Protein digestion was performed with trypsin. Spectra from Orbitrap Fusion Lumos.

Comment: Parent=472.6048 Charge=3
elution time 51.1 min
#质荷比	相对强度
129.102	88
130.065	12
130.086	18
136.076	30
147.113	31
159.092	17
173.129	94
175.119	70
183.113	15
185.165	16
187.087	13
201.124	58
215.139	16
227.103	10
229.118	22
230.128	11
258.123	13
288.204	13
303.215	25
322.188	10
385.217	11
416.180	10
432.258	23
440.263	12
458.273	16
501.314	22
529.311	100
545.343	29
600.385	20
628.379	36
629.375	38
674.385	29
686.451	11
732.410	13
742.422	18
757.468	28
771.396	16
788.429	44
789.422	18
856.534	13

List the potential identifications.
1. RLTSAVNEIEKR - near certain

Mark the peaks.
175.119 → y1
303.215 → y2
432.258 → y3
440.263 → b4-H2O
458.273 → b4
501.314 → a5
529.311 → b5
545.343 → y4
600.385 → a6
628.379 → b6
674.385 → y5
742.422 → b7
771.396 → y6-NH3
788.429 → y6

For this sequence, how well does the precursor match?
Using the theoretical m/z of 472.6037, one obtains an error of +2.4 ppm.

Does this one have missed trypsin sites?
Missed sites: 2, after R1 and K11.

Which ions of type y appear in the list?
y1, y2, y3, y4, y5 and y6.

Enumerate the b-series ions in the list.
b4, b5, b6 and b7.